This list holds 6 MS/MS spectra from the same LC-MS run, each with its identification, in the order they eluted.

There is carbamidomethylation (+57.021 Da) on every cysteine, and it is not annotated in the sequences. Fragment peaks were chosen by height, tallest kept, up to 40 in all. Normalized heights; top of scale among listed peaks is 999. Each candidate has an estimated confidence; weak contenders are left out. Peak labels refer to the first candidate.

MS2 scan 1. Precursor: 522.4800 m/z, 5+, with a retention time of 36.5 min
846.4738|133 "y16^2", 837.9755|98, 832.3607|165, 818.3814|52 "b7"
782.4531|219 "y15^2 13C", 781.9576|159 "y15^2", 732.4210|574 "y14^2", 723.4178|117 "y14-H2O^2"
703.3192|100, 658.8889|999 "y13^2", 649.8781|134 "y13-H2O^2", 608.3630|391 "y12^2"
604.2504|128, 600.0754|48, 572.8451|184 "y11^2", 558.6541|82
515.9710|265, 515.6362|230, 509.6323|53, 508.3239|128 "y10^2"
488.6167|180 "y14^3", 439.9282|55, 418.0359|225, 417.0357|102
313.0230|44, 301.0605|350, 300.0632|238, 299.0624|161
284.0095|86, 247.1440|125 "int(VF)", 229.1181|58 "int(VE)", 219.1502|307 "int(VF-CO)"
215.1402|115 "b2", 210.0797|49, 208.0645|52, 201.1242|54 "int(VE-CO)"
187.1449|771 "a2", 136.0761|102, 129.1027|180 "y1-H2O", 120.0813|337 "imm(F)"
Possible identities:
1) TIGRM[Oxidation]ENVEVFTAEGKGRGLKATK (0.90)
Formula: C111H190N34O36S
Protein's organism: Homo sapiens
Order not fixed by the main ion series: T1-I2, G3-N7, G15-K24

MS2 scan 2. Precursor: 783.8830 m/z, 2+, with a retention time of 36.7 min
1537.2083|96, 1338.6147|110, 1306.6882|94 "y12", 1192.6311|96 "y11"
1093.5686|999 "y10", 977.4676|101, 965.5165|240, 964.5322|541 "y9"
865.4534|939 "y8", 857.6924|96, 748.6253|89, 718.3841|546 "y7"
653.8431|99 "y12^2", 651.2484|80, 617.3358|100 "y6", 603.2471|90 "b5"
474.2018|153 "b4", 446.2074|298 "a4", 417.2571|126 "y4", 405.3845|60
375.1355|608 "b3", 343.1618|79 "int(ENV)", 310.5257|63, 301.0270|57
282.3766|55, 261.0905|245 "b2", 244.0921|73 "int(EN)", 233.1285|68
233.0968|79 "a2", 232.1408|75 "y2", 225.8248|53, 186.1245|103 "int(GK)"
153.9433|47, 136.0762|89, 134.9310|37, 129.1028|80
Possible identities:
1) MENVEVFTAEGKGR (0.99)
Formula: C66H107N19O23S
Protein's organism: Homo sapiens
Order not fixed by the main ion series: M1-E2, A9-E10, G11-K12, G13-R14

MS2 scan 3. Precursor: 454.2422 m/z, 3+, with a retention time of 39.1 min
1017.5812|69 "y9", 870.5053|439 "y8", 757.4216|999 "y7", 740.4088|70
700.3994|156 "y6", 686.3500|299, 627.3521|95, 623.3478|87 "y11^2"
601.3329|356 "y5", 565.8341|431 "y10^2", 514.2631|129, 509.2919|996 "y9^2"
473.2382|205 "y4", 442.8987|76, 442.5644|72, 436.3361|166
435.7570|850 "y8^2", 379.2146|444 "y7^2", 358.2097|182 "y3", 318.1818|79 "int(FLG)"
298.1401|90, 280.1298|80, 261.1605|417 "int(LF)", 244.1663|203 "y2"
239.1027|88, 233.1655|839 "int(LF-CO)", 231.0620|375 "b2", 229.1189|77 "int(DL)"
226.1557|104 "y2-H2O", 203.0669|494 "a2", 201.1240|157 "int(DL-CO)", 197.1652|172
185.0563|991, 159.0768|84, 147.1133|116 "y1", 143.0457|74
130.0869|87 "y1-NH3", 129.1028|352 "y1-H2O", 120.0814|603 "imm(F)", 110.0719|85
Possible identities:
1) DDLFLGVKDNPK (0.99)
Formula: C61H97N15O20
Protein's organism: Homo sapiens
Order not fixed by the main ion series: none

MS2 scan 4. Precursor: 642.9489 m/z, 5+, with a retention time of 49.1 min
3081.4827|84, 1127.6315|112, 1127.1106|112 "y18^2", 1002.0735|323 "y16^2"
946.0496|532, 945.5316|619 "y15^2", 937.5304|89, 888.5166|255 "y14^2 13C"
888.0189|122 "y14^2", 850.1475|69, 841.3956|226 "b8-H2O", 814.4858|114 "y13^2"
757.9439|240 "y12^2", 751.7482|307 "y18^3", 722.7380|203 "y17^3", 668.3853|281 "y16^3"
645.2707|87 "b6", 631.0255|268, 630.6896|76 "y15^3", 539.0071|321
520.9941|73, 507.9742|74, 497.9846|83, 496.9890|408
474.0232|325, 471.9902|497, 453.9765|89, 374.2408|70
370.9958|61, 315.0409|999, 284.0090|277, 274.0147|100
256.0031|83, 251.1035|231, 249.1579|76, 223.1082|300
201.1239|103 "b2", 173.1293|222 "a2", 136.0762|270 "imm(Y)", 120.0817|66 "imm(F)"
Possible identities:
1) ISEGEELTVSYIDFLNVSEERKRQLKK (0.90)
Formula: C141H232N38O47
Protein's organism: Homo sapiens
Order not fixed by the main ion series: I1-S2, E3-E6, L7-V9, N16-K27

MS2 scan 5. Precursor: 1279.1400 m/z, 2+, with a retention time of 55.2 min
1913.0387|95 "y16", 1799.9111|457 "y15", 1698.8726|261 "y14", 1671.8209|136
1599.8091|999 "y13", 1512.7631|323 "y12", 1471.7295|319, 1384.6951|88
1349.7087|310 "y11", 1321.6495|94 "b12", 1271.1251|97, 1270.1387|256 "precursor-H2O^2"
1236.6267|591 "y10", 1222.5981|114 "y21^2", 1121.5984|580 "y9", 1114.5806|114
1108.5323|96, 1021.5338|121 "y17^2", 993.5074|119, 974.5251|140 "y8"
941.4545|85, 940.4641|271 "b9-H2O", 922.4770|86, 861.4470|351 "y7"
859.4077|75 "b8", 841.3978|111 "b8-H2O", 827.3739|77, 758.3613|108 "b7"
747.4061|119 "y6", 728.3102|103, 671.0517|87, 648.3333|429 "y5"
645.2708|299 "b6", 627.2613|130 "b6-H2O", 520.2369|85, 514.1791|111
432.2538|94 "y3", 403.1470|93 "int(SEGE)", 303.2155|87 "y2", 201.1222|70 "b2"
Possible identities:
1) ISEGEELTVSYIDFLNVSEERK (0.99)
Formula: C112H177N27O41
Protein's organism: Homo sapiens
Order not fixed by the main ion series: E3-E5, S18-E19, R21-K22

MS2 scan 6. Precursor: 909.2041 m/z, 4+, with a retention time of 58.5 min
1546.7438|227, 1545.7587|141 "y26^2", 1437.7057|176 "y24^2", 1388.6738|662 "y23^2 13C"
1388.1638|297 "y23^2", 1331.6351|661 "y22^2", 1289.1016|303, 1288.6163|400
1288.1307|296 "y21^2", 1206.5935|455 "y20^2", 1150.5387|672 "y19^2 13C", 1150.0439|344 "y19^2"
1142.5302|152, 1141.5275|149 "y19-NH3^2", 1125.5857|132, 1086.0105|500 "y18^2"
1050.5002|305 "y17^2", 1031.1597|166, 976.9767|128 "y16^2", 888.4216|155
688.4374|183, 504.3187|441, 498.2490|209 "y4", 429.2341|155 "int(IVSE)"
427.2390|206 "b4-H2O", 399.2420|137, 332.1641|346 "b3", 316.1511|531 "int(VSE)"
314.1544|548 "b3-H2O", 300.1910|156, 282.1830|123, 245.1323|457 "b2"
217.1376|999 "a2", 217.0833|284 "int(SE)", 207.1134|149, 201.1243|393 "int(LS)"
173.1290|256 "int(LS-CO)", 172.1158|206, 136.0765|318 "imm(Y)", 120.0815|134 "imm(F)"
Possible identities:
1) MLSIVSEVLSYLQAFEEASFYARRMVDGYMK (0.90)
Formula: C164H253N39O48S3
Protein's organism: Homo sapiens
Order not fixed by the main ion series: M1-L2, I4-V5, S6-E7, E16-D27, G28-K31

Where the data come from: Taxonomy: Homo sapiens. Proteins were subjected to digestion with trypsin. Dissociation method: HCD.